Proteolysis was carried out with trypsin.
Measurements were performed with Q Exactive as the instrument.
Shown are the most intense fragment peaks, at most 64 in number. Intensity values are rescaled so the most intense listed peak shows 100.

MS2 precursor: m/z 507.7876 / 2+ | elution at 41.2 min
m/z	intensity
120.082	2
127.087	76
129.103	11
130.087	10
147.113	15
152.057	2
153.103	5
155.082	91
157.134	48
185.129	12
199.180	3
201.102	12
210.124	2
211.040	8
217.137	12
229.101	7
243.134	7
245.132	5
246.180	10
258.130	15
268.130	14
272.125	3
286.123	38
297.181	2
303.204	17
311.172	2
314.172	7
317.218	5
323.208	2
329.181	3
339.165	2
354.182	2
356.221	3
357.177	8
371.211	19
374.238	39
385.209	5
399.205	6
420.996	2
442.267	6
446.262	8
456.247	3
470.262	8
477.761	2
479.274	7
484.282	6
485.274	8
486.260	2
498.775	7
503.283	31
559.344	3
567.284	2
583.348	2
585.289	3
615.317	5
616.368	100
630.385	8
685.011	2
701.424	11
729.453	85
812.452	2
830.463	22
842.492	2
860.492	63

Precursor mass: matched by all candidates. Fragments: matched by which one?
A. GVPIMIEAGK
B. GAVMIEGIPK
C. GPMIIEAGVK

Candidate C, GPMIIEAGVK.

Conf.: 0.99
Explained peaks: 616.368 = y6; 155.082 = b2; 729.453 = y7; 127.087 = a2; 860.492 = y8; 374.238 = y4; 286.123 = b3; 503.283 = y5; 371.211 = a4; 303.204 = y3; 147.113 = y1; 258.130 = a3; 217.137 = internal MI-CO; 129.103 = y1-H2O; 246.180 = y2; 130.087 = y1-NH3; 357.177 = internal EAGV; 485.274 = y5-H2O; 479.274 = y9++; 243.134 = internal IE; 229.101 = internal PM; 314.172 = internal IEA; 399.205 = b4; 245.132 = internal MI; 356.221 = y7-H2O++; 486.260 = y5-NH3